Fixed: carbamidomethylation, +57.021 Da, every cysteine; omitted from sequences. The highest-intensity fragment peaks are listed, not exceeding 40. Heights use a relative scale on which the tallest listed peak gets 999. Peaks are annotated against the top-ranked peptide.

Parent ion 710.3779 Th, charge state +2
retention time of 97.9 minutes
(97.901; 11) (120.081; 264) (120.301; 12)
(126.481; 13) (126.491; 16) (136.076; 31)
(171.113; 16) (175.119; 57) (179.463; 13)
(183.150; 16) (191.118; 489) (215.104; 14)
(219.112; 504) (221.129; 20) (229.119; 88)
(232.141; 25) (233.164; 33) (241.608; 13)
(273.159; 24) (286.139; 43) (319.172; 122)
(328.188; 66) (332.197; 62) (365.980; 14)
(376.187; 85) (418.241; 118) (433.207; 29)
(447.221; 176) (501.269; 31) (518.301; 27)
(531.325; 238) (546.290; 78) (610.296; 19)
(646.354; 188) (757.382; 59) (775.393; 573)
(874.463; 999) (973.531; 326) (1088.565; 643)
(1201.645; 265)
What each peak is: 874.463 = y_8; 1088.565 = y_10; 775.393 = y_7; 219.112 = b_2; 191.118 = a_2; 973.531 = y_9; 1201.645 = y_11; 120.081 = imm. F; 531.325 = y_5; 646.354 = y_6; 447.221 = b_4; 319.172 = y_3; 418.241 = y_4; 229.119 = internal LD; 376.187 = internal FLD; 546.290 = b_5; 328.188 = internal LDV; 332.197 = b_3; 757.382 = y_7-18; 175.119 = y_1; 518.301 = a_5; 232.141 = y_2; 215.104 = internal DV
Suggested sequence: AFLDVVEDIVSGR (confidence 0.99)
Modifications: none; Error: +0.5 ppm; Intensity explained: 94%; Cleavages seen: 11 of 12; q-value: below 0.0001; Protein's organism: Sordaria macrospora

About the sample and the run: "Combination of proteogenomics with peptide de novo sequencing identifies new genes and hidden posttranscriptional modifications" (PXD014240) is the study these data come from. Species of origin: Sordaria macrospora. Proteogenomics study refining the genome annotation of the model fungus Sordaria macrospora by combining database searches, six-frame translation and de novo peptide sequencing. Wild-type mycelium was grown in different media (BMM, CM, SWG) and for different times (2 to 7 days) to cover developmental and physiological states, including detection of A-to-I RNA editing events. Conditions of this sample: strain: R19027 (wild type); genotype: wild type; genome: PRJNA391581; material: mycelium; time: 7 days; medium: BMM liquid medium; method: trypsin digestion, pH 8. The enzyme used for digestion was trypsin.